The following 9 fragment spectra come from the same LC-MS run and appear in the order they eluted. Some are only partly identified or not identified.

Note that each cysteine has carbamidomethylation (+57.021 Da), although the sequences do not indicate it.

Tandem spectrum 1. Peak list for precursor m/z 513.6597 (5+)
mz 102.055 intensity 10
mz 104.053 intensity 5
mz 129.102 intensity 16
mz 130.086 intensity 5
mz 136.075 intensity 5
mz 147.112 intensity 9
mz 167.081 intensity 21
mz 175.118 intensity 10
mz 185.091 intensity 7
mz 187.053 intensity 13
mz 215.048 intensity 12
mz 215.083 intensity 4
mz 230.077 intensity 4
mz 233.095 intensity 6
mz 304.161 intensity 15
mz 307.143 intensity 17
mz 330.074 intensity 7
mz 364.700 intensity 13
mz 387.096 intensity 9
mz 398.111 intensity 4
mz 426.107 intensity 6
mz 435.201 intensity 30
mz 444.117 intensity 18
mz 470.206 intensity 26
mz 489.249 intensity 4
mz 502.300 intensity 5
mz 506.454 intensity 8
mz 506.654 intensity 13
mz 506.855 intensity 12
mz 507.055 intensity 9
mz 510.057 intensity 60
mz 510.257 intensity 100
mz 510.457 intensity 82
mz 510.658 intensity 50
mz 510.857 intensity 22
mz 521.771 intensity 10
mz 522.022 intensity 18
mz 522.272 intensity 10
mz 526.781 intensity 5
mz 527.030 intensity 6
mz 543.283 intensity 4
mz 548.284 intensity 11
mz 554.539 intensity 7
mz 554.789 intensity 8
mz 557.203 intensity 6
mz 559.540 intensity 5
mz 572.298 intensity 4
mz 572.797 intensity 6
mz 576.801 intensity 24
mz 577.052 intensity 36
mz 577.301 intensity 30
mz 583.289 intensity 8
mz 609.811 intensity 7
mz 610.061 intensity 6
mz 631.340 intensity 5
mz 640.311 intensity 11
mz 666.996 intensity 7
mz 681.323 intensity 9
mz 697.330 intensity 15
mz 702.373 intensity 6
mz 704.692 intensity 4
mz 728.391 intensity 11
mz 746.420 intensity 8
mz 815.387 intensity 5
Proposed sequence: EMAEKEKEKIEREKEELMER (possible)
Interpreted peaks:
- 510.257: precursor-NH3^5
- 510.457: precursor-NH3^5 13C
- 510.057: precursor-H2O^5
- 510.658: precursor-NH3^5 13C2
- 435.201: y3+
- 510.857: precursor-NH3^5 13C3
- 304.161: y2+
- 548.284: y4+
- 102.055: a1+
- 175.118: y1+
- 233.095: a2+
- 104.053: immonium M

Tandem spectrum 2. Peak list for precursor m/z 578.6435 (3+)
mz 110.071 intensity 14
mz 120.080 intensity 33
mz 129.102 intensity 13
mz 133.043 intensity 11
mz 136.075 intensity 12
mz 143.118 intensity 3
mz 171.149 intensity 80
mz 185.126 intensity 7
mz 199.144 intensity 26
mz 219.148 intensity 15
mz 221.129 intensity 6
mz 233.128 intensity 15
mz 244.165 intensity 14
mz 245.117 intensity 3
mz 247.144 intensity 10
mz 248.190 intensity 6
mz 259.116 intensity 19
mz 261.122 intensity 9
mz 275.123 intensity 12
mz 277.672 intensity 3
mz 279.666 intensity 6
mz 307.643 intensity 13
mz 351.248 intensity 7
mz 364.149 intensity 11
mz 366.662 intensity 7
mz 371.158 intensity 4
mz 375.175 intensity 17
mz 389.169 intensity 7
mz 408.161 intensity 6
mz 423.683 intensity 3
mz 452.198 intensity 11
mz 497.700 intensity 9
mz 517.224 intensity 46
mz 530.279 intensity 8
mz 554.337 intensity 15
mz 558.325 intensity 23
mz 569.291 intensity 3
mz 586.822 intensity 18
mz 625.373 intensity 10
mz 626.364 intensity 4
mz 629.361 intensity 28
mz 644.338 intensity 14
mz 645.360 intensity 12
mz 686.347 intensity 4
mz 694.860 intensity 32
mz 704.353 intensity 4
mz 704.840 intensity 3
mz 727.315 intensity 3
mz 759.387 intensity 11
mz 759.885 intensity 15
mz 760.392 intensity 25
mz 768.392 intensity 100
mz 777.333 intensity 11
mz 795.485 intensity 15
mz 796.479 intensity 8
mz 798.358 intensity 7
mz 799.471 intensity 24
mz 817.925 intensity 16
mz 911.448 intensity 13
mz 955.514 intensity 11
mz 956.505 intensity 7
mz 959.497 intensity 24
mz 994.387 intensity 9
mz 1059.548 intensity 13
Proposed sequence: VVFTDLGNKDLNRDK (confident)
Modified residues: none
Interpreted peaks:
- 768.392: y13++
- 171.149: a2+
- 120.080: immonium F
- 694.860: y12++
- 199.144: b2+
- 760.392: y6+
- 586.822: y10++
- 817.925: y14++
- 219.148: internal VF-CO
- 759.885: y13-NH3++
- 644.338: y11++
- 129.102: y1-H2O+
- 1059.548: y9+
- 645.360: y5+
- 759.387: y13-H2O++
- 364.149: internal FTD
- 247.144: internal VF
- 530.279: y9++
- 686.347: y12-NH3++

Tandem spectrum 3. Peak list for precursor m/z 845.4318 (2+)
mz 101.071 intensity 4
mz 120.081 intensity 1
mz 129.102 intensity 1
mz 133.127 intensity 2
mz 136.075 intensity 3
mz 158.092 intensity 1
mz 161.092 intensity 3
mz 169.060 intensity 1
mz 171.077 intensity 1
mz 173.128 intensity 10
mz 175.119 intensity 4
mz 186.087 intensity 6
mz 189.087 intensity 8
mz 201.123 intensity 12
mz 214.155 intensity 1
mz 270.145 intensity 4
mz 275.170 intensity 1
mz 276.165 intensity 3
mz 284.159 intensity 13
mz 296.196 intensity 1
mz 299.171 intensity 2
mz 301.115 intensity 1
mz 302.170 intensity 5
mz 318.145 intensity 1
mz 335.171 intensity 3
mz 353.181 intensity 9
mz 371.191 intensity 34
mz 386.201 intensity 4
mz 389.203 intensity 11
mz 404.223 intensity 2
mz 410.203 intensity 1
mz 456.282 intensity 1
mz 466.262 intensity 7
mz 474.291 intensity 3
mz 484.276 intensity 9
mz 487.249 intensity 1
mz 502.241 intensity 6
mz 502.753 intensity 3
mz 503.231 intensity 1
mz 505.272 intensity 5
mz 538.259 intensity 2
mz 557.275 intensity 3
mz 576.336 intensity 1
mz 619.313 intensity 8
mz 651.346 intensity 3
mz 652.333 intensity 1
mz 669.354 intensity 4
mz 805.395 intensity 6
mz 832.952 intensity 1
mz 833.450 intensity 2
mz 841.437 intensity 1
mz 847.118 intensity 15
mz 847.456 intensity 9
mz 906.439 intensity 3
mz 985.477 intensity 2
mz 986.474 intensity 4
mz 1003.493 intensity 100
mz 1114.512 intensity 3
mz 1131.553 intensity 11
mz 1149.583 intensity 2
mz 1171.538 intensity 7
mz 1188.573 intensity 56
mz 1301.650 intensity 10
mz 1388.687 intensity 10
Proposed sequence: TSISIGQPTWNTQTR (confident)
Modified residues: none
Interpreted peaks:
- 1003.493: y8+
- 1188.573: y10+
- 371.191: b4-H2O+
- 284.159: b3-H2O+
- 201.123: internal SI
- 1131.553: y9+
- 389.203: b4+
- 1388.687: y12+
- 173.128: internal SI-CO
- 1301.650: y11+
- 484.276: b5-H2O+
- 189.087: b2+
- 619.313: y5+
- 1171.538: y10-NH3+
- 805.395: y6+
- 186.087: internal GQ
- 505.272: y4+
- 302.170: b3+
- 986.474: y8-NH3+
- 175.119: y1+
- 386.201: internal SIGQ
- 669.354: b7-H2O+
- 101.071: immonium Q
- 906.439: y7+
- 557.275: y9-H2O++
- 276.165: y2+
- 161.092: a2+
- 985.477: y8-H2O+
- 299.171: internal IGQ
- 404.223: y3+
- 171.077: b2-H2O+
- 158.092: y1-NH3+

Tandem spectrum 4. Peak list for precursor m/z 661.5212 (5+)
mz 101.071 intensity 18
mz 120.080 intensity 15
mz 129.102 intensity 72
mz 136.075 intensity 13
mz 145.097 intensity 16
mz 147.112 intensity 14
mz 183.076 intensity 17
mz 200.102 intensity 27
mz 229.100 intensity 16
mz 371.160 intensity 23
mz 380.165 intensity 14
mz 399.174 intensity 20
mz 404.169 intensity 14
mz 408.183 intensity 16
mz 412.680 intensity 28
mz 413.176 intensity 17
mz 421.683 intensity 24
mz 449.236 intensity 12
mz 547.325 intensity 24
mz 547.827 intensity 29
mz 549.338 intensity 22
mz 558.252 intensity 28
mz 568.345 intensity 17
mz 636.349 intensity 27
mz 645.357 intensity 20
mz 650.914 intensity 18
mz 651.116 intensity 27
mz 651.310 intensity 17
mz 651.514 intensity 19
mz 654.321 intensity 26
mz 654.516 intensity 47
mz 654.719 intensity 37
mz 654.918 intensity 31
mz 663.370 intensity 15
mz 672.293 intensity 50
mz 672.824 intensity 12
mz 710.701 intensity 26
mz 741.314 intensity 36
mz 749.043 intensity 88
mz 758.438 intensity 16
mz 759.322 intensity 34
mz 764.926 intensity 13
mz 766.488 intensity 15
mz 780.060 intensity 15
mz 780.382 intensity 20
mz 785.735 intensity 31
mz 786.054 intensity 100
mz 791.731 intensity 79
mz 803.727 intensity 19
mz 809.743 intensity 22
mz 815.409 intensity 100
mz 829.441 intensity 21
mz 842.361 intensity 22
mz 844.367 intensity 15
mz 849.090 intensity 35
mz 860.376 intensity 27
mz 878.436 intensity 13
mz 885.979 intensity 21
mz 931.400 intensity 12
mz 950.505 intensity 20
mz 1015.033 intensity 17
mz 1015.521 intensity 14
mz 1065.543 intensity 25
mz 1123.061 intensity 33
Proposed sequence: KQGEDNSTAQDTEELEKEIREDLPVNTSK (confident)
Modified residues: none
Interpreted peaks:
- 815.409: y21+++
- 749.043: y19+++
- 791.731: y20+++
- 129.102: y1-H2O+
- 672.293: b6+
- 741.314: b7-H2O+
- 849.090: y22+++
- 759.322: b7+
- 1123.061: y19++
- 558.252: b5+
- 200.102: internal AQ
- 860.376: b8+
- 636.349: y11++
- 710.701: y18+++
- 1065.543: y18++
- 421.683: b8-H2O++
- 371.160: b7-H2O++
- 842.361: b8-H2O+
- 885.979: y15++
- 829.441: y14++
- 950.505: y16++
- 645.357: y6+
- 101.071: immonium Q
- 1015.033: y17++
- 758.438: y7+
- 120.080: b2-H2O++
- 380.165: b7++
- 147.112: y1+
- 764.926: y13++
- 931.400: b9+
- 449.236: y4+

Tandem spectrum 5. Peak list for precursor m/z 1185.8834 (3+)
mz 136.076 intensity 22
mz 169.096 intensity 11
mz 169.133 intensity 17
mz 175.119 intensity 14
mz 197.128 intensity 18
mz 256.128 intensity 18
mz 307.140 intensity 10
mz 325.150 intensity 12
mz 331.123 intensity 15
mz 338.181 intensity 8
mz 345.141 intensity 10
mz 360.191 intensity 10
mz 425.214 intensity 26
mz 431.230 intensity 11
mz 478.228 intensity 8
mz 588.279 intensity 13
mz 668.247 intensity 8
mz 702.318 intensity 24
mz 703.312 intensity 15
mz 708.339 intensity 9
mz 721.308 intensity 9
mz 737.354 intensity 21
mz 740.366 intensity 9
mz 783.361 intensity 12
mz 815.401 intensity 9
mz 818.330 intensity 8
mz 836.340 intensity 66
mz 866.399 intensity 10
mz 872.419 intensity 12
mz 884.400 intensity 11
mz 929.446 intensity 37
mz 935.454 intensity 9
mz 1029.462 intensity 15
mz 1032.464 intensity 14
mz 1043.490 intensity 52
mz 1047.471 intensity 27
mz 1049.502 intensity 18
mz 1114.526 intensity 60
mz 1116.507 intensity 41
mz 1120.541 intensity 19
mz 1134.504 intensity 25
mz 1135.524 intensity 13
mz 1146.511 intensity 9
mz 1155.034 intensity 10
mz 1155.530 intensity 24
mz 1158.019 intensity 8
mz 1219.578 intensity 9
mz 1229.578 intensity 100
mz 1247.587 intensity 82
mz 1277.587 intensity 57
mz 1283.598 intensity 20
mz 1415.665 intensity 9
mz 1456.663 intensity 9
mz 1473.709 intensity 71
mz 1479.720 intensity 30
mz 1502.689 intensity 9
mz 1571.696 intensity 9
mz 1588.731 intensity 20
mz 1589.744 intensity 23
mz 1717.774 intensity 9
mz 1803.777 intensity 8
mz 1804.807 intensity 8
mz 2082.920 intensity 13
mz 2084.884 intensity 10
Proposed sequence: DSAAITHSTYSLPASSYSQDPVYANGGLNYSYR (confident)
Modified residues: none
Interpreted peaks:
- 1229.578: b12-H2O+
- 1247.587: b12+
- 1473.709: y13+
- 1114.526: y10+
- 1277.587: y11+
- 1043.490: y9+
- 929.446: y8+
- 1047.471: b10+
- 425.214: y3+
- 1134.504: b11+
- 1155.530: y21++ 13C
- 702.318: y5+
- 1589.744: b16+
- 136.076: immonium Y
- 737.354: y13++
- 1588.731: y14+
- 197.128: internal PV
- 256.128: internal PAS
- 169.133: internal PV-CO
- 1029.462: b10-H2O+
- 331.123: internal SQD
- 175.119: y1+
- 2082.920: b20+
- 588.279: y4+
- 783.361: b8+
- 872.419: y7+
- 884.400: b9+
- 169.096: internal PA
- 431.230: internal PVYA
- 1155.034: y21++
- 866.399: b9-H2O+
- 345.141: b4+
- 360.191: internal PVY
- 1415.665: b14+
- 815.401: y6+
- 1571.696: y14-NH3+
- 1146.511: y21-NH3++
- 708.339: b14++
- 338.181: y2+
- 478.228: internal LNYS

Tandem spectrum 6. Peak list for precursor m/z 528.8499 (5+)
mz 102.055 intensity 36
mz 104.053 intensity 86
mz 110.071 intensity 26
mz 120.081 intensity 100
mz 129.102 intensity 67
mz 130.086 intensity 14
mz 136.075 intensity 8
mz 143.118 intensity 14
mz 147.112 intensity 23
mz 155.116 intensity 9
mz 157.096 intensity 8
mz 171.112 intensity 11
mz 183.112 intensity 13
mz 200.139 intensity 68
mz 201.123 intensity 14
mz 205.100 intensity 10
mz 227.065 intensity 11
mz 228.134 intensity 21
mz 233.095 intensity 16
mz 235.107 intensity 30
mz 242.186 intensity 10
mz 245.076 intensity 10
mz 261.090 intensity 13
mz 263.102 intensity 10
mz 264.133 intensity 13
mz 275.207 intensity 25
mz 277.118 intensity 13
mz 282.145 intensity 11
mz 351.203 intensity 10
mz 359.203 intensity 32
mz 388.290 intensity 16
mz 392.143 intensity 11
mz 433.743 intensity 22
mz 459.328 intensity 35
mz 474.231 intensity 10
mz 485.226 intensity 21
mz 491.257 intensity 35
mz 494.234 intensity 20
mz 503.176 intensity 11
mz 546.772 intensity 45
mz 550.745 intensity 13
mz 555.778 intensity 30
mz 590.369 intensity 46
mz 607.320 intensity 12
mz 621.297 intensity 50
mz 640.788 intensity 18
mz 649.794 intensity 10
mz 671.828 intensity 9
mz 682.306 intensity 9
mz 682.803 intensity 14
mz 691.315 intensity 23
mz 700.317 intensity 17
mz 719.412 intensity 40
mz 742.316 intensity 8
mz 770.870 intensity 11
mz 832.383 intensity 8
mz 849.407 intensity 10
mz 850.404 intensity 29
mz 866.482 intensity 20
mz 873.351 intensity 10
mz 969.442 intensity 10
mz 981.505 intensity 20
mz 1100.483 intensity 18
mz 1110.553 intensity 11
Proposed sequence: NLSKEEMHMPTTMEDFEMALKK (confident)
Modified residues: none
Interpreted peaks:
- 120.081: immonium F
- 104.053: immonium M
- 200.139: a2+
- 129.102: y1-H2O+
- 621.297: y10++
- 590.369: y5+
- 546.772: y9-H2O++
- 719.412: y6+
- 102.055: immonium E
- 491.257: y8++
- 459.328: y4+
- 555.778: y9++
- 235.107: internal DF-CO
- 110.071: immonium H
- 275.207: y2+
- 691.315: b12-H2O++
- 147.112: y1+
- 433.743: y7++
- 485.226: b8++
- 228.134: b2+
- 981.505: y8+
- 866.482: y7+
- 1100.483: b9+
- 640.788: b11-H2O++
- 700.317: b12++
- 388.290: y3+
- 233.095: internal TM
- 130.086: y1-NH3+
- 201.123: internal LS
- 550.745: b9++
- 183.112: internal LS-H2O
- 277.118: internal FE
- 261.090: internal EM
- 1110.553: y9+
- 227.065: internal ED-H2O
- 392.143: internal EDF
- 770.870: y13++
- 245.076: internal ED
- 242.186: internal LK
- 205.100: internal TM-CO
- 649.794: b11++
- 351.203: y6-H2O++
- 263.102: internal DF
- 969.442: b8+
- 832.383: b7+
Likely co-fragmented peptide: HLQDLQDIFDPSR/3 at m/z 528.60, with y3+ 359.203, y4+ 474.231, b4+ 494.234, b5+ 607.320, y7+ 849.407, b7+ 850.404

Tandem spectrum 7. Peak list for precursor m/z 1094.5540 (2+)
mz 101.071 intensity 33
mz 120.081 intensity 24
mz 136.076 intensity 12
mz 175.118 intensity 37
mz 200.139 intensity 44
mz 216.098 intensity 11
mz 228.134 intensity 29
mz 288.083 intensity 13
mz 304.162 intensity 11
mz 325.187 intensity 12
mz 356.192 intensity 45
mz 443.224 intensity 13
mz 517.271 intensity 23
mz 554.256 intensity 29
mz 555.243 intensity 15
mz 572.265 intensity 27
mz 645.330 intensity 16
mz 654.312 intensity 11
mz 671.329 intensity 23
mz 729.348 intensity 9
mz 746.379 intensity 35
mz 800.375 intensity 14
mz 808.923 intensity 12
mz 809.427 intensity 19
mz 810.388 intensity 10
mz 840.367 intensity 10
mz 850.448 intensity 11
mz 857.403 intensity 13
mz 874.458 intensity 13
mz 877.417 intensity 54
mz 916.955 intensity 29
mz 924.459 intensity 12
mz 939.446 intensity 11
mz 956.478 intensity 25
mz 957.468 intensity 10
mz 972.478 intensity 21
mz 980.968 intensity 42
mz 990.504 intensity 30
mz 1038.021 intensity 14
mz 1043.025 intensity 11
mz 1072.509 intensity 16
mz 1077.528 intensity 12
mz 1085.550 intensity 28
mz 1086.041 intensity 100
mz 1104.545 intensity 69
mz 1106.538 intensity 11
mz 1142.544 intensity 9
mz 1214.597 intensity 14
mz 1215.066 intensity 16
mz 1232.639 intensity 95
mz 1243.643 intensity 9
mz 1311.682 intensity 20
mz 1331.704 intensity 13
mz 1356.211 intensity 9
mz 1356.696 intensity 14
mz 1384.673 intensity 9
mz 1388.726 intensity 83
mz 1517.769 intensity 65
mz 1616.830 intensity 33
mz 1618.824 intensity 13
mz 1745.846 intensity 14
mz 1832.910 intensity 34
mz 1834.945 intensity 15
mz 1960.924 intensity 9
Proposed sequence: NLQSEVEGVKNIMTQNVER (confident)
Modified residues: none
Interpreted peaks:
- 1086.041: precursor-NH3++
- 1232.639: y10+
- 1388.726: y12+
- 1104.545: y9+
- 1517.769: y13+
- 877.417: y7+
- 356.192: b3+
- 200.139: a2+
- 175.118: y1+
- 746.379: y6+
- 1832.910: y16+
- 1616.830: y14+
- 101.071: immonium Q
- 990.504: y8+
- 228.134: b2+
- 554.256: b5-H2O+
- 916.955: y16++
- 1085.550: precursor-H2O++
- 572.265: b5+
- 517.271: y4+
- 671.329: b6+
- 1311.682: b12+
- 809.427: y14++ 13C
- 645.330: y5+
- 555.243: b5-NH3+
- 800.375: b7+
- 857.403: b8+
- 1331.704: y11+
- 443.224: b4+
- 808.923: y14++
- 304.162: y2+
- 216.098: internal QS
- 939.446: b9-NH3+
- 654.312: b6-NH3+
- 840.367: b8-NH3+
- 729.348: y6-NH3+

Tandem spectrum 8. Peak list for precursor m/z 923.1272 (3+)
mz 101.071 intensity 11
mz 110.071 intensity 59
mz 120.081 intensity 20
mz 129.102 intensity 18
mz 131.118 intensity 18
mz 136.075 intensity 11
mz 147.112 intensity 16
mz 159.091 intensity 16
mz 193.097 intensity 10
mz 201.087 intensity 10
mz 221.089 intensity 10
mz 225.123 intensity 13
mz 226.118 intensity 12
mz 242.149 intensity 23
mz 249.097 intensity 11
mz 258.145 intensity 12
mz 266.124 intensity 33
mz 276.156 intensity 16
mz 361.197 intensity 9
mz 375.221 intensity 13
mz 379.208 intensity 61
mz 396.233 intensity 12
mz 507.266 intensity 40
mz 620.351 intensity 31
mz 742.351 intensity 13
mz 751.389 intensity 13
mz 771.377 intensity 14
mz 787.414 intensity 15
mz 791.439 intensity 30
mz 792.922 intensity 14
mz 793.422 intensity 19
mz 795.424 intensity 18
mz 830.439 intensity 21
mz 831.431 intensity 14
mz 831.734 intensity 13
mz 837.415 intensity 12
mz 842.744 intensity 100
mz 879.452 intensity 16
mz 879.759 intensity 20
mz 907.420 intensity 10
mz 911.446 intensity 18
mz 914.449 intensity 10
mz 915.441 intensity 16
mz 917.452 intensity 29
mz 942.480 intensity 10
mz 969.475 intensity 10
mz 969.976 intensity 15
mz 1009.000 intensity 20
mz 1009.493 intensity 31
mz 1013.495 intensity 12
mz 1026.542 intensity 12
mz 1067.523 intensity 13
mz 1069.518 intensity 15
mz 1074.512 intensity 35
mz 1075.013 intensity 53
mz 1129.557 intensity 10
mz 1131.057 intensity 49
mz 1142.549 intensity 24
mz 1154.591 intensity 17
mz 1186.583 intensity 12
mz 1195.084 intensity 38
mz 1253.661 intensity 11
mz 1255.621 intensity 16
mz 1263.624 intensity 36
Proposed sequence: LQHQLMSTEDALRDALDQAQQVEK (probable)
Modified residues: none
Interpreted peaks:
- 842.744: y22+++
- 379.208: b3+
- 110.071: immonium H
- 1075.013: y19++ 13C
- 1131.057: y20++
- 507.266: b4+
- 1195.084: y21++
- 1263.624: y22++
- 1074.512: y19++
- 266.124: internal QH
- 620.351: b5+
- 1009.493: y18++ 13C
- 917.452: precursor-NH3+++
- 242.149: b2+
- 830.439: y7+
- 1009.000: y18++
- 793.422: y14++ 13C
- 129.102: y1-H2O+
- 147.112: y1+
- 276.156: y2+
- 969.976: b17++ 13C
- 792.922: y14++
- 225.123: b2-NH3+
- 375.221: y3+
- 751.389: b6+
- 258.145: y2-H2O+
- 1186.583: y21-NH3++
- 101.071: immonium Q
- 969.475: b17++
- 361.197: b3-H2O+

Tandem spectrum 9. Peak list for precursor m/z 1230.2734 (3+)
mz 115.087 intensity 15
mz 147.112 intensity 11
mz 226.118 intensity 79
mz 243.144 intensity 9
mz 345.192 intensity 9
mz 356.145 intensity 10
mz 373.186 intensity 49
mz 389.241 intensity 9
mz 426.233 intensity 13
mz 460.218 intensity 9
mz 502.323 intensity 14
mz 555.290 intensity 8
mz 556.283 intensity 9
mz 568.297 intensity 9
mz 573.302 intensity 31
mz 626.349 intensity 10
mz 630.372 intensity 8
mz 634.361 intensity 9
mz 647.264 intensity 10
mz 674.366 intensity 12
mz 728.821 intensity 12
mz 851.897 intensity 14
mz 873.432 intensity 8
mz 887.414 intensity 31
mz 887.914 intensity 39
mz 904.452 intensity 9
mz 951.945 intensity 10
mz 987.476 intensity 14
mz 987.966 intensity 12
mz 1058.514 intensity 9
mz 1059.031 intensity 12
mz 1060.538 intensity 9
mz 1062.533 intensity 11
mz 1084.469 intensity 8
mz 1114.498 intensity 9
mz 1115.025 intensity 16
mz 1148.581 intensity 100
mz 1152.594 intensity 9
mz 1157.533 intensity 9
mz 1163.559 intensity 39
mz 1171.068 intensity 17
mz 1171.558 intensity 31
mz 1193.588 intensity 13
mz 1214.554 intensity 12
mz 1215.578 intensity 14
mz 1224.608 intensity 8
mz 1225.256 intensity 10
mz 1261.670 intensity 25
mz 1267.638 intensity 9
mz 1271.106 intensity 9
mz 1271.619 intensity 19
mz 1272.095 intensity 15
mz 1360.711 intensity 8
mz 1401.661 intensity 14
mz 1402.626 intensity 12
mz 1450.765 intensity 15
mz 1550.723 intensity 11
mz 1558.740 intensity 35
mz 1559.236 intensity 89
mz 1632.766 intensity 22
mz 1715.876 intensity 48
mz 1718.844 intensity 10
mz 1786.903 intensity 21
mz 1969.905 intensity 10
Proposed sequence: LSPQFPNEEDSFHKFVAPEEVLPFTEGDILEK (probable)
Modified residues: none
Interpreted peaks:
- 1148.581: y10+
- 1559.236: y27++ 13C
- 373.186: internal PQF
- 1715.876: y15+
- 1163.559: y30+++
- 1558.740: y27++
- 573.302: b5+
- 1261.670: y11+
- 1786.903: y16+
- 987.476: b17++
- 502.323: y4+
- 426.233: b4+
- 674.366: y6+
- 1214.554: b21++
- 147.112: y1+
- 647.264: internal PFTEGD
- 951.945: b16++
- 356.145: internal PEE
- 904.452: y8+
- 1271.106: b22++
- 556.283: b5-NH3+
- 1157.533: b10+
- 460.218: internal SPQF
- 389.241: y3+
- 568.297: internal PEEVL
- 1224.608: precursor-NH3+++
- 1360.711: y12+
- 555.290: b5-H2O+

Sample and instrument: Organism(s): Homo sapiens. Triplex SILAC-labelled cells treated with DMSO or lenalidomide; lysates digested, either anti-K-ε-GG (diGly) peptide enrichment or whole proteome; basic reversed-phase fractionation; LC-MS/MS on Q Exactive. Conditions of this sample: extract: whole proteome; method: triplex SILAC (light/medium/heavy), basic reversed-phase fractionation, Q Exactive; silac mix: light lenalidomide 1 uM, medium lenalidomide 10 uM, heavy DMSO; fraction: 09. Proteins were cut into peptides with trypsin. Tandem mass spectra were obtained by HCD.